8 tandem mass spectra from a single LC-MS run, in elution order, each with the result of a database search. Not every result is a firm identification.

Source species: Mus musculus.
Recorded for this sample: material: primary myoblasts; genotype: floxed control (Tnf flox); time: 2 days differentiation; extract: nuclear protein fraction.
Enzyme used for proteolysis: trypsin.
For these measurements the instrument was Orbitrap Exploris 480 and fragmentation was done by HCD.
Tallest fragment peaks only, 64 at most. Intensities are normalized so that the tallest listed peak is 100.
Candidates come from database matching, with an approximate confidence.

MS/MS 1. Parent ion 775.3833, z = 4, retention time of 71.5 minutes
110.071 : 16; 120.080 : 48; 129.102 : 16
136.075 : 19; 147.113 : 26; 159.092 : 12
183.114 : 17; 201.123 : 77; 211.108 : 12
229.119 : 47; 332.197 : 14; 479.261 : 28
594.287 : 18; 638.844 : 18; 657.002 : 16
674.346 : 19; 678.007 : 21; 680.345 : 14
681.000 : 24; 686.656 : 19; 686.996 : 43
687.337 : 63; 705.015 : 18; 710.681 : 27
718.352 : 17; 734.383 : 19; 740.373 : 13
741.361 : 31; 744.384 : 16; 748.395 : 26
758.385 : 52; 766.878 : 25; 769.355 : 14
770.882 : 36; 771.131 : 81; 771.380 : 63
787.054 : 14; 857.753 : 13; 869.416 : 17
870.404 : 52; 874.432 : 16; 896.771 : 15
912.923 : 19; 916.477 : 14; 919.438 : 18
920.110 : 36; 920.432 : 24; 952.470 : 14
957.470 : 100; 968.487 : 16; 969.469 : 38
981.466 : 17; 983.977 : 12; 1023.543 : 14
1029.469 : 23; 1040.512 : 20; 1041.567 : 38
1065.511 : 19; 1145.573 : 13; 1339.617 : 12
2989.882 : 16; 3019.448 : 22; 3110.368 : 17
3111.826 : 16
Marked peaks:
147.11: y1
332.20: y3
479.26: y4
594.29: y5
741.36: y6
870.40: y7
969.47: y8
1040.51: y9
1029.47: y17 2+
686.66: y17 3+
857.75: y21 3+
957.47: y24 3+
718.35: y24 4+
229.12: b2
1041.57: b9
687.00: b17 3+
1065.51: b18 2+
710.68: b18 3+
129.10: y1-H2O
211.11: b2-H2O
1023.54: b9-H2O
201.12: a2
770.88: p-H2O 4+
771.13: p-NH3 4+
110.07: H immonium
120.08: F immonium
771.38: p-NH3 4+ isotope
ID: EVLADRPLFPHVLC(+57.02)HNC(+57.02)AVEFN(+0.98)FGQK
Match confidence: probable, 90%

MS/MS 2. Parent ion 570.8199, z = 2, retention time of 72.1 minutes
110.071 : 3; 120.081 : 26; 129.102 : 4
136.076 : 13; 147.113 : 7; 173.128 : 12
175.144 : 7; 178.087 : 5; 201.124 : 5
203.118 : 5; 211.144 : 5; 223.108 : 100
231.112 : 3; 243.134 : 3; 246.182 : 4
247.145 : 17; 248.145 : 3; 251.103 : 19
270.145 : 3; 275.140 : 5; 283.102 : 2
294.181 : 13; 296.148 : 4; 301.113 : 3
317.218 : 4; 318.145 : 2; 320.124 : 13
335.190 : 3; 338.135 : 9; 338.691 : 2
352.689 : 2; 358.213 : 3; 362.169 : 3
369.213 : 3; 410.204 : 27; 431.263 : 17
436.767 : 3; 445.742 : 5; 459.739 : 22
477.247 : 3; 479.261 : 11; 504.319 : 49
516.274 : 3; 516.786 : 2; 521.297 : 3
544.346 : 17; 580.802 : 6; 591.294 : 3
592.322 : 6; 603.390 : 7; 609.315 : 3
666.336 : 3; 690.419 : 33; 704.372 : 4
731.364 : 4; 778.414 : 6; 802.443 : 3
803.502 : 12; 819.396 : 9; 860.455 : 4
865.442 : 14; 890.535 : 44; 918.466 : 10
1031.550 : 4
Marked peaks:
147.11: y1
294.18: y2
504.32: y4
603.39: y5
690.42: y6
803.50: y7
890.54: y8
251.10: b2
338.14: b3
129.10: y1-H2O
436.77: y8-H2O 2+
320.12: b3-H2O
223.11: a2
173.13: int(SI-CO)
201.12: int(SI)
211.14: int(PI)
358.21: int(PIF)
120.08: F immonium
136.08: Y immonium
ID: SYSISVPIFK
Match confidence: confident, 99%

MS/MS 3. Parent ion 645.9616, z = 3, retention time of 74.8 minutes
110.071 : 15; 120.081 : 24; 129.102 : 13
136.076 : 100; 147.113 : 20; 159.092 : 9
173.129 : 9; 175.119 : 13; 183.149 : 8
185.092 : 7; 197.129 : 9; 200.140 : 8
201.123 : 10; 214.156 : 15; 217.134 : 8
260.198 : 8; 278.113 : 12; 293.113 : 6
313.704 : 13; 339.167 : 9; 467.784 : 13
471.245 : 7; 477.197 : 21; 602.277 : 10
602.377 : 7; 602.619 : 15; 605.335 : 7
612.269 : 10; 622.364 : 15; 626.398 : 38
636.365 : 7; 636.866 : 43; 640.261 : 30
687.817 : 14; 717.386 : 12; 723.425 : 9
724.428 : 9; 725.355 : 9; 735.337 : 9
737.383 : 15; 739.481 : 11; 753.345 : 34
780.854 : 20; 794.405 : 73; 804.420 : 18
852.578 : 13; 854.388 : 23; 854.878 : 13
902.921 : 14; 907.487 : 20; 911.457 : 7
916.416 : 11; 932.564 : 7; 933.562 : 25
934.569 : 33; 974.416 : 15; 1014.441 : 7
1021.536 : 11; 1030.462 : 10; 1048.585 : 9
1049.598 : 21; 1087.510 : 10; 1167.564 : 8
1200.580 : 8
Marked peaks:
175.12: y1
717.39: y7
804.42: y8
471.25: y9 2+
687.82: y12 2+
780.85: y13 2+
854.39: y14 2+
902.92: y15 2+
602.28: y15 3+
110.07: H immonium
120.08: F immonium
159.09: W immonium
ID: MPFWC(+57.02)WSHSN(+0.98)GSALVR
Match confidence: probable, 85%

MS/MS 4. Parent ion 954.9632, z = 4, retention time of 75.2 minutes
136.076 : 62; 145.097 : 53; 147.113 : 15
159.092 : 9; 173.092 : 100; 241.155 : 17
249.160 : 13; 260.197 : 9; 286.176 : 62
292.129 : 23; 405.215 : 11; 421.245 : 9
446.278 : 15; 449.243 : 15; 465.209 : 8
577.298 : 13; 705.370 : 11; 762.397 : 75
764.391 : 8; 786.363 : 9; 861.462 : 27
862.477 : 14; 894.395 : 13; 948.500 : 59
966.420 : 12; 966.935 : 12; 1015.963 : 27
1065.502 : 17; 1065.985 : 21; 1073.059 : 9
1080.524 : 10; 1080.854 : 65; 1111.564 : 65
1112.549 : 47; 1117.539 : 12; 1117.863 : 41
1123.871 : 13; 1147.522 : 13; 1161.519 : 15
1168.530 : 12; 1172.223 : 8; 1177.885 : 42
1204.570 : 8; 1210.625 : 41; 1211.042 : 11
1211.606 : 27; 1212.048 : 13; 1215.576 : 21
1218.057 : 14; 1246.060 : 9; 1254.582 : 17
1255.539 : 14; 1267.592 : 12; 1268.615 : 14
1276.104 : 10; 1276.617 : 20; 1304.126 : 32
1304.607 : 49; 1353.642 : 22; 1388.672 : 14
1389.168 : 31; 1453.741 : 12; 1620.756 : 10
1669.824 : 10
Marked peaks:
147.11: y1
260.20: y2
446.28: y3
705.37: y5
762.40: y6
861.46: y7
948.50: y8
1111.56: y9
1210.63: y10
1453.74: y13
1669.82: y15
1276.10: y23 2+
1388.67: y25 2+
1620.76: y29 2+
1080.85: y29 3+
1177.89: y31 3+
1215.58: y32 3+
173.09: b2
286.18: b3
449.24: b4
577.30: b5
1254.58: b23 2+
1304.13: b24 2+
1353.64: b25 2+
1267.59: y23-NH3 2+
786.36: b7-NH3
1015.96: b18-H2O 2+
1065.50: b19-H2O 2+
1065.99: b19-NH3 2+
1246.06: b23-NH3 2+
145.10: a2
421.25: a4
292.13: int(YQ)
405.22: int(IYQ)
465.21: int(PQ(+0.98)TH)
136.08: Y immonium
159.09: W immonium
1276.62: y23 2+ isotope
1389.17: y25 2+ isotope
ID: TAIYQPQ(+0.98)THPQPAPYGHC(+57.02)VTDSGVVYSVGMQWLK
Match confidence: possible, 40%
Other contenders: TAIYQPQTHPQ(+0.98)PAPYGHC(+57.02)VTDSGVVYSVGMQWLK - unlikely, 30%; TAIYQPQTHPQPAPYGHC(+57.02)VTDSGVVYSVGMQWLK as its M+1 isotope - unlikely, 25%

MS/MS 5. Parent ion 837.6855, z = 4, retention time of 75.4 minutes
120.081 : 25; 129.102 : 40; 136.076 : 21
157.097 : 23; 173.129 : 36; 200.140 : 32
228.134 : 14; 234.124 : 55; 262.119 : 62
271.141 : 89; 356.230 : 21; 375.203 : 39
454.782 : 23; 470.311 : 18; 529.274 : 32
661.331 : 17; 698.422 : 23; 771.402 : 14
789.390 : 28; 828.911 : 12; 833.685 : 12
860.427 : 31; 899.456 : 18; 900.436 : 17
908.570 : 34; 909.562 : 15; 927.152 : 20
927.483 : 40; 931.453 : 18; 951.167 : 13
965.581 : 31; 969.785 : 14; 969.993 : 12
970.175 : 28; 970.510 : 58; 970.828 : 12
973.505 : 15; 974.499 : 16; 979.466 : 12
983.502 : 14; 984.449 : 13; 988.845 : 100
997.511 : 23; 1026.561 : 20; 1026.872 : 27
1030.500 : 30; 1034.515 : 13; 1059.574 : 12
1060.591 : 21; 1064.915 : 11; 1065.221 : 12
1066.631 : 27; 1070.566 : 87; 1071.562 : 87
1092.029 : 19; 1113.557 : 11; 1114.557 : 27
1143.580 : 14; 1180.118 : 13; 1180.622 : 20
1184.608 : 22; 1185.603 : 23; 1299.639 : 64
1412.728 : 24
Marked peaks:
470.31: y4
698.42: y6
908.57: y8
454.78: y8 2+
965.58: y9
1066.63: y10
1180.12: y21 2+
927.15: y25 3+
988.85: y28 3+
157.10: b2
271.14: b3
828.91: b16 2+
979.47: b19 2+
1092.03: b21 2+
356.23: y3-NH3
129.10: a2
228.13: int(IGG)
136.08: Y immonium
927.48: y25 3+ isotope
1180.62: y21 2+ isotope
ID: GVNIGGAGSYIYEKPQTEAPQVTGPIEVPVVR with a sodium ion in place of a proton (+21.982 Da); the site is not settled
Match confidence: possible, 40%

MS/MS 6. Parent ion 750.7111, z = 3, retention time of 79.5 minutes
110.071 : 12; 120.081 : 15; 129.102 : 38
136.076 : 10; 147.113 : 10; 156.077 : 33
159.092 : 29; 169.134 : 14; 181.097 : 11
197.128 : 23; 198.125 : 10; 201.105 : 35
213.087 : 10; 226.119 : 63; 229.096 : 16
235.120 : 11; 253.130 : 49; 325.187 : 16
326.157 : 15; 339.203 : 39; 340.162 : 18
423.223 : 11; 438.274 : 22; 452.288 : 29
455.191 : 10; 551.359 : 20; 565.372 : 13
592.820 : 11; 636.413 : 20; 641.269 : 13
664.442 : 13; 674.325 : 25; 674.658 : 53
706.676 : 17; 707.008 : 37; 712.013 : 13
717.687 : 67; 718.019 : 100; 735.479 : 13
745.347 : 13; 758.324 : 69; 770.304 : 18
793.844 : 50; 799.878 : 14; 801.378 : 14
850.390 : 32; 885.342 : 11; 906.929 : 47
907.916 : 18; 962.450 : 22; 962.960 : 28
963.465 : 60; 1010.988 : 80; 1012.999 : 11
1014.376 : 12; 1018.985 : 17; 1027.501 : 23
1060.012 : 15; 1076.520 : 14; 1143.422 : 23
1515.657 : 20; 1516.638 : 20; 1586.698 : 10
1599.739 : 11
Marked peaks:
156.08: y1
253.13: y2
340.16: y3
455.19: y4
641.27: y5
770.30: y6
885.34: y7
1014.38: y8
1143.42: y9
1515.66: y12
758.32: y12 2+
1586.70: y13
793.84: y13 2+
850.39: y14 2+
906.93: y15 2+
963.47: y16 2+
1027.50: y17 2+
717.69: y18 3+
197.13: b2
325.19: b3
438.27: b4
551.36: b5
664.44: b6
735.48: b7
235.12: y2-H2O
1018.99: y17-NH3 2+
169.13: a2
198.13: int(PQ-CO)
226.12: int(PQ)
339.20: int(PQL)
452.29: int(PQLL)
565.37: int(PQLLI)
636.41: int(PQLLIA)
110.07: H immonium
120.08: F immonium
159.09: W immonium
718.02: y18 3+ isotope
ID: VPQLLIAPFKEEDEWDSPH
Match confidence: confident, 99%

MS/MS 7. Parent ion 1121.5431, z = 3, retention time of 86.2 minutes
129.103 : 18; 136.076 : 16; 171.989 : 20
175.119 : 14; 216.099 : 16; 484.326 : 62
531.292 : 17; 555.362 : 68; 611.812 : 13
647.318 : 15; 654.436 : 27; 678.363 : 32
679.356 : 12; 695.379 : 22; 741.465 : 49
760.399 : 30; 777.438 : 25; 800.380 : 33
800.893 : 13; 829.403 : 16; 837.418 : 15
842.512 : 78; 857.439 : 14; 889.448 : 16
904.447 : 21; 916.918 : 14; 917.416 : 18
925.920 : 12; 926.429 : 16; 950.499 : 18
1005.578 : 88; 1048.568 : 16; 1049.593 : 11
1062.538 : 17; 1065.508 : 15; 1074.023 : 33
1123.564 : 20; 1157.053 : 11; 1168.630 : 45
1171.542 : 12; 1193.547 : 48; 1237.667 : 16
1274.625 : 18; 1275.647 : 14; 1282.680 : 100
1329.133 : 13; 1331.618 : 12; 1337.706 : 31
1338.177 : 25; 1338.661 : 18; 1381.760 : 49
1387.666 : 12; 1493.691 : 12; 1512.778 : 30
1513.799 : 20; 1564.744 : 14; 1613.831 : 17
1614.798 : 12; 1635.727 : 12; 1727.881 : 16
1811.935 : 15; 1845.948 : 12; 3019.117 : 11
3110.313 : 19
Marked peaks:
175.12: y1
484.33: y4
555.36: y5
654.44: y6
741.47: y7
842.51: y8
1005.58: y9
1168.63: y10
1282.68: y11
1381.76: y12
1512.78: y13
1613.83: y14
1727.88: y15
647.32: b6
760.40: b7
889.45: b8
1635.73: b15
925.92: b17 2+
916.92: b17-H2O 2+
917.42: b17-NH3 2+
216.10: int(NT)
136.08: Y immonium
926.43: b17 2+ isotope
ID: GKN(+0.98)QAFIEMNTEEAANTMVNYYTSVAPVLR
Match confidence: probable, 85%

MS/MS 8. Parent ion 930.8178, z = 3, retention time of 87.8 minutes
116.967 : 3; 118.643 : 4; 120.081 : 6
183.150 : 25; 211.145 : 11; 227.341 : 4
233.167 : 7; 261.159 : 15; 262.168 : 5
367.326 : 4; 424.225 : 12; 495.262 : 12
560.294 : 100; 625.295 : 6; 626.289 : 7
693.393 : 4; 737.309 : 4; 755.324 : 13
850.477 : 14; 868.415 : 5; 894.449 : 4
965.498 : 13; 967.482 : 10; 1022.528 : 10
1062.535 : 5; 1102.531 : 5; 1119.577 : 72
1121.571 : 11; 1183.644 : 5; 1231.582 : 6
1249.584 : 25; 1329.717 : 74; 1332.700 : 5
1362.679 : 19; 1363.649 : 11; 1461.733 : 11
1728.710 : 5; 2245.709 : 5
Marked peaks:
850.48: y7
965.50: y8
1022.53: y9
1119.58: y10
560.29: y10 2+
1329.72: y12
261.16: b2
424.23: b3
495.26: b4
894.45: b9
1249.58: b12
1362.68: b13
1461.73: b14
1102.53: b11-H2O
1231.58: b12-H2O
233.17: a2
183.15: int(PI-CO)
211.15: int(PI)
120.08: F immonium
ID: LFYAPTSGGPEELVPIPGN(+0.98)TNYAILR
Match confidence: probable, 90%